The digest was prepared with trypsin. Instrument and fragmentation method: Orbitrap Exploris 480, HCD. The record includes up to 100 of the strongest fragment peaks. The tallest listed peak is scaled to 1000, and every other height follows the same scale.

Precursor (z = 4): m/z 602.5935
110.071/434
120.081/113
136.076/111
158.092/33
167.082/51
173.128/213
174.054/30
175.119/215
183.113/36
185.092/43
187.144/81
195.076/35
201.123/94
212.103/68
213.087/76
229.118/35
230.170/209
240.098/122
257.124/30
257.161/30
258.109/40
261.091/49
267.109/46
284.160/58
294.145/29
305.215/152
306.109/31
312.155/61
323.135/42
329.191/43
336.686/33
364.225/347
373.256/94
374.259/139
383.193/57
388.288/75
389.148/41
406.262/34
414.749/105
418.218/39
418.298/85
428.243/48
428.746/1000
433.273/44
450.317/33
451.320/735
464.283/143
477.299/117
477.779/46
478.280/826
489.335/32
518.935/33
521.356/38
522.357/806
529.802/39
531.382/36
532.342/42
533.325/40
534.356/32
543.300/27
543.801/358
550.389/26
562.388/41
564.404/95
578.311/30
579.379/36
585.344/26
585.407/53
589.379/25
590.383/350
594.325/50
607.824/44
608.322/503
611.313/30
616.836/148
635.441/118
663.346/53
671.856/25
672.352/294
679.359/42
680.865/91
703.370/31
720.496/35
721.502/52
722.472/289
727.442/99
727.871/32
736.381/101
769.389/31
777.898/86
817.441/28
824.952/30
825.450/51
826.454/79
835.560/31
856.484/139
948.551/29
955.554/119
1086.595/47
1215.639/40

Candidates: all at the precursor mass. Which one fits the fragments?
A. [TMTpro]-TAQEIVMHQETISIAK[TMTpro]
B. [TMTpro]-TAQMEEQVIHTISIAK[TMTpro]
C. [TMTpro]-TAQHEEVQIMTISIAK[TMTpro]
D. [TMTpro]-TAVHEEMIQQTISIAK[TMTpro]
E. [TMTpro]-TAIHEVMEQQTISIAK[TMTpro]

Answer: E
The counts of b and y ions that match are 11 for A, 8 for B, 8 for C, 11 for D and 20 for E.

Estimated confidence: very strong
Peaks accounted for:
110.071 imm(H)
173.128 IS-CO internal
183.113 IS-H2O internal
201.123 IS internal
229.118 EV internal
240.098 EQ-H2O internal
257.124 QQ internal
258.109 EQ internal
261.091 ME internal
267.109 HE internal
305.215 tag ion
364.225 b4^2
389.148 MEQ internal
406.262 b1
428.746 b5^2
451.320 y1
477.299 b2
478.280 b6^2
522.357 y2
543.801 b7^2
562.388 a3
590.383 b3
608.322 b8^2
635.441 y3
663.346 b9-H2O^2
672.352 b9^2
722.472 y4
727.442 b4
727.871 b10-NH3^2
736.381 b10^2
777.898 b11-H2O^2
835.560 y5
856.484 b5
955.554 b6
1086.595 b7
1215.639 b8